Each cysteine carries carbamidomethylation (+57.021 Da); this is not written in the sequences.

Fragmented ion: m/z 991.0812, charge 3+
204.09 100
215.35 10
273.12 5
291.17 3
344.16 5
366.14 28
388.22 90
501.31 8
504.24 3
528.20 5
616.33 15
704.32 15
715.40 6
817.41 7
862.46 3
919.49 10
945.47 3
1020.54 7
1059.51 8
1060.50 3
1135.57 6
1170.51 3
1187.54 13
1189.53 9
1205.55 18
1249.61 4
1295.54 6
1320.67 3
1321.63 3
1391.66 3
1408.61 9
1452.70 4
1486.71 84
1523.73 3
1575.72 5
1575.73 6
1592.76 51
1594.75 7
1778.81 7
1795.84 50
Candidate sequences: {"NSAAN(HexNAc2Hex6)DTGFVDIPSGK": "90%"}
PTMs: an N-glycan of composition HexNAc2Hex6 on N5
Molecular formula: C119H191N21O66
Theoretical neutral mass: 2970.2235 Da
Precursor error: -0.6 ppm
Bonds covered: 11 of 15
Protein: Cathepsin La isoform X1 (ctsla, A0A8M2BCJ2)
Protein's organism: Danio rerio
Observed mass: 2970.222 Da
Peak identities: HexNAc oxonium at 204.09, b3 at 273.12, y3 at 291.17, b4 at 344.16, HexHexNAc oxonium at 366.14, y4 at 388.22, y5 at 501.31, Hex2HexNAc oxonium at 528.20, y6 at 616.33, y7 at 715.40, y8 at 862.46, y9 at 919.49, y10 at 1020.54, y11 at 1135.57, b12-18 at 1187.54, b12 at 1205.55, y12 at 1249.61, Y0 at 1592.76, Y1 at 1795.84

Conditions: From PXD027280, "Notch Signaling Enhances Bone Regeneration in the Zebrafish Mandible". The sample analysed here came from Danio rerio. The sample: material: regenerating mandible tissue. For digestion, trypsin was used. Instrument used: Q Exactive HF. These are deconvoluted peaks, so an ion of higher charge, the precursor included, can appear at its 1+ m/z.